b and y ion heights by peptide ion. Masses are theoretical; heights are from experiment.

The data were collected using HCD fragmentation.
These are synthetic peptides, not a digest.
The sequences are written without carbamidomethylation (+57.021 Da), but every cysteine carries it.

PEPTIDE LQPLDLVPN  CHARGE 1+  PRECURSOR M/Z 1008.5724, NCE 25
230.1135 ... 30 = y2
242.1499 ... 50 = b2
329.1819 ... 20 = y3
339.2027 ... 20 = b3
452.2867 ... 20 = b4
567.3137 ... 50 = b5
680.3978 ... 230 = b6
767.4298 ... 130 = y7
779.4662 ... 999 = b7
876.5189 ... 10 = b8

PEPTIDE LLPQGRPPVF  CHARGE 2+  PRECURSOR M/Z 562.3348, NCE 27
166.0863 ... 20 = y1
227.1754 ... 40 = b2
449.2507 ... 999 = y8^2+
459.2602 ... 20 = y4
505.7927 ... 20 = y9^2+
672.3828 ... 80 = y6
800.4413 ... 40 = y7
897.4941 ... 200 = y8

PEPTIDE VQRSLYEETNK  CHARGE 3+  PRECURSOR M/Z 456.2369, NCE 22
147.1128 ... 50 = y1
192.6213 ... 10 = b3^2+
228.1343 ... 60 = b2
236.1373 ... 30 = b4^2+
261.1557 ... 50 = y2
292.6794 ... 120 = b5^2+
310.6479 ... 30 = y5^2+
362.2034 ... 140 = y3
374.2110 ... 90 = b6^2+
384.2354 ... 20 = b3
392.1796 ... 270 = y6^2+
438.7323 ... 120 = b7^2+
471.2674 ... 60 = b4
491.2460 ... 360 = y4
503.2536 ... 30 = b8^2+
553.7775 ... 20 = b9^2+
570.2882 ... 460 = y9^2+
584.3515 ... 539 = b5
620.2886 ... 679 = y5
634.3175 ... 999 = y10^2+
747.4148 ... 160 = b6
783.3519 ... 350 = y6
876.4574 ... 30 = b7
896.4360 ... 10 = y7

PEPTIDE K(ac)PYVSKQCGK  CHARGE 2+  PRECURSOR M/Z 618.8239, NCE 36
147.1128 ... 340 = y1
204.1343 ... 210 = y2
268.1656 ... 260 = b2
364.1649 ... 380 = y3
431.2289 ... 669 = b3
485.2448 ... 180 = y8^2+
492.2235 ... 230 = y4
530.2973 ... 70 = b4
533.7711 ... 759 = y9^2+
620.3185 ... 290 = y5
707.3505 ... 999 = y6
806.4189 ... 719 = y7
969.4822 ... 759 = y8
1066.5350 ... 759 = y9

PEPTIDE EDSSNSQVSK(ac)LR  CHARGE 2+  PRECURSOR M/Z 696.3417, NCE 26
175.1190 ... 170 = y1
245.0768 ... 100 = b2
288.2030 ... 200 = y2
332.1089 ... 60 = b3
419.1409 ... 20 = b4
430.2534 ... 10 = y7^2+
458.3085 ... 170 = y3
487.2749 ... 30 = y8^2+
530.7909 ... 30 = y9^2+
533.1838 ... 50 = b5
545.3406 ... 999 = y4
574.3069 ... 70 = y10^2+
620.2158 ... 40 = b6
644.4090 ... 639 = y5
748.2744 ... 40 = b7
772.4676 ... 350 = y6
847.3428 ... 40 = b8
859.4996 ... 470 = y7
973.5425 ... 230 = y8
1060.5746 ... 110 = y9
1147.6066 ... 80 = y10

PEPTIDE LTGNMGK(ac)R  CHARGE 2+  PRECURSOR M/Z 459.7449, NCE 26
175.1190 ... 60 = y1
215.1390 ... 260 = b2
324.1683 ... 10 = y5^2+
345.2245 ... 30 = y2
352.6790 ... 10 = y6^2+
386.2034 ... 30 = b4
402.2459 ... 270 = y3
403.2029 ... 120 = y7^2+
517.2439 ... 10 = b5
533.2864 ... 150 = y4
647.3293 ... 110 = y5
704.3508 ... 999 = y6
805.3985 ... 440 = y7

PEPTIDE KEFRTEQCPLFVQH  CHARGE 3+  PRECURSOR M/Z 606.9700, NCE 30
156.0768 ... 999 = y1
258.1448 ... 20 = b2
265.6397 ... 10 = y4^2+
284.1353 ... 160 = y2
370.7081 ... 190 = y6^2+
383.2037 ... 150 = y3
396.2060 ... 40 = b6^2+
405.2133 ... 30 = b3
450.7234 ... 40 = y7^2+
460.2352 ... 130 = b7^2+
530.2722 ... 290 = y4
540.2505 ... 370 = b8^2+
561.3143 ... 30 = b4
588.7770 ... 130 = b9^2+
643.3562 ... 110 = y5
645.3190 ... 380 = b10^2+
718.8532 ... 340 = b11^2+
740.4090 ... 450 = y6
768.3874 ... 230 = b12^2+
781.3826 ... 220 = y12^2+
791.4046 ... 80 = b6
832.4167 ... 110 = b13^2+
845.9039 ... 280 = y13^2+
900.4396 ... 50 = y7
919.4632 ... 110 = b7
1079.4939 ... 60 = b8
1289.6307 ... 30 = b10
1535.7675 ... 20 = b12

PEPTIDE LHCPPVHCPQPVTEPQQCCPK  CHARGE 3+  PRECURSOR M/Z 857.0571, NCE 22
251.1503 ... 500 = b2
411.1809 ... 500 = b3
613.7815 ... 500 = b10^2+
672.3077 ... 166 = y11^2+
711.8421 ... 333 = b12^2+
784.8634 ... 333 = y13^2+
826.8872 ... 333 = b14^2+
917.3968 ... 333 = y7
1079.9951 ... 999 = y18^2+
1160.0105 ... 833 = y19^2+